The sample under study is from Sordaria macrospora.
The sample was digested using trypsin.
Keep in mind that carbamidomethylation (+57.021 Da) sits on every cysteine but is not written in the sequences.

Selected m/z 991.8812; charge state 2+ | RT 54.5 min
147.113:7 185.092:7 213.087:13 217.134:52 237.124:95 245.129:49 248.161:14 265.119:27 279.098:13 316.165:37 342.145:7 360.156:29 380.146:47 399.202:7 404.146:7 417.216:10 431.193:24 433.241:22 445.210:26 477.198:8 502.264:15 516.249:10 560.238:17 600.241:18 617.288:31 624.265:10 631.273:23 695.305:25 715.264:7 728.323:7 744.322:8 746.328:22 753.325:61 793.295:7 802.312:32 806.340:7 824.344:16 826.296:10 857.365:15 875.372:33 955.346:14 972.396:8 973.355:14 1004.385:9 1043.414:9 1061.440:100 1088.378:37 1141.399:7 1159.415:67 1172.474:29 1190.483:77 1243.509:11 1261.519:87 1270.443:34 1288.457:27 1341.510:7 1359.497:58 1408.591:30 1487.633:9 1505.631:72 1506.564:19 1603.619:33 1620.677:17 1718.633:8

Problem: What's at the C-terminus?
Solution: Lysine, i.e. K.

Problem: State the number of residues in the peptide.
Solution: Its length is 17 residues.

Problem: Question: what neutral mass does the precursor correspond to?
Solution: In daltons, 1981.748, from (m/z − 1.00728) × 2.

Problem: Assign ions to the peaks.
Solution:
| m/z | ion |
|---|---|
| 147.11 | y1 |
| 248.16 | y2 |
| 433.24 | y4 |
| 600.24 | y5 |
| 715.26 | y6 |
| 973.36 | y8 |
| 1088.38 | y9 |
| 1159.42 | y10 |
| 1288.46 | y11 |
| 1359.50 | y12 |
| 1506.56 | y13 |
| 1603.62 | y14 |
| 802.31 | y14²⁺ |
| 1718.63 | y15 |
| 265.12 | b2 |
| 380.15 | b3 |
| 477.20 | b4 |
| 624.27 | b5 |
| 695.31 | b6 |
| 824.34 | b7 |
| 502.26 | y5-H3PO4 |
| 617.29 | y6-H3PO4 |
| 746.33 | y7-H3PO4 |
| 826.30 | y7-H2O |
| 875.37 | y8-H3PO4 |
| 955.35 | y8-H2O |
| 1061.44 | y10-H3PO4 |
| 1141.40 | y10-H2O |
| 1190.48 | y11-H3PO4 |
| 1270.44 | y11-H2O |
| 1261.52 | y12-H3PO4 |
| 1408.59 | y13-H3PO4 |
| 1505.63 | y14-H3PO4 |
| 753.33 | y14-H3PO4²⁺ |
| 1620.68 | y15-H3PO4 |
| 806.34 | b7-H2O |
| 237.12 | a2 |
| 185.09 | DP-CO internal |
| 213.09 | DP internal |
| 217.13 | PF-CO internal |
| 245.13 | PF internal |
| 279.10 | YD internal |
| 316.17 | PFA internal |
| 360.16 | DPF internal |
| 431.19 | DPFA internal |
| 445.21 | PFAE internal |
| 516.25 | PFAEA internal |
| 631.27 | PFAEAD internal |

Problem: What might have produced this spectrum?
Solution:
- TYDPFAEADEEDS[+79.9663]GQTK: 99%